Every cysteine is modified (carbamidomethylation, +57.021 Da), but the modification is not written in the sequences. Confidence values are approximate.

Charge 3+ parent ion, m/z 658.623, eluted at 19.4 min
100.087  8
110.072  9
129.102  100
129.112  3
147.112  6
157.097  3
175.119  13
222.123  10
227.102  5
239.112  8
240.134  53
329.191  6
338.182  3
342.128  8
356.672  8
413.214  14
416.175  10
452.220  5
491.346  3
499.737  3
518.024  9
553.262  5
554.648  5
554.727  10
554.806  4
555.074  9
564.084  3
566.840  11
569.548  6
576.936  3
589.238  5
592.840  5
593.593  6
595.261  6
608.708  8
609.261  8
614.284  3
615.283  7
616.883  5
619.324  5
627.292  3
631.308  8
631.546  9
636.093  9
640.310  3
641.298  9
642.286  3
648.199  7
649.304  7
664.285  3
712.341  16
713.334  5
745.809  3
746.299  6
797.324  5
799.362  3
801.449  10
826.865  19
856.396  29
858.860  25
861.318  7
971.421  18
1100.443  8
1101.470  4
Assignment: EKPEDM[+15.9949]KEN[+0.9840]GSPYNYR [very strong]
Theoretical neutral mass: 1972.8473 Da; Share of listed intensity explained: 37%; Backbone bonds with an ion: 12 of 15; Observed mass: 1972.847 Da; Order not shown by the fragments: E1-K2, P3-E4, D5-M6
What each peak is:
b2-H2O 240.134
y7 856.396
y14++ 858.860
y14-CH4SO++ 826.865
y8 971.421
y5 712.341
y1 175.119
y5++ 356.672
y9 1100.443
PED internal 342.128
y4 615.283
b6 746.299
y3 452.220
y12++ 745.809
imm. R 129.112
y2 338.182
y6 799.362

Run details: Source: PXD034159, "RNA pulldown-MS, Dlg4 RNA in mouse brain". Species of origin: Mus musculus. Digestion protease: trypsin. Recorded on Q Exactive HF.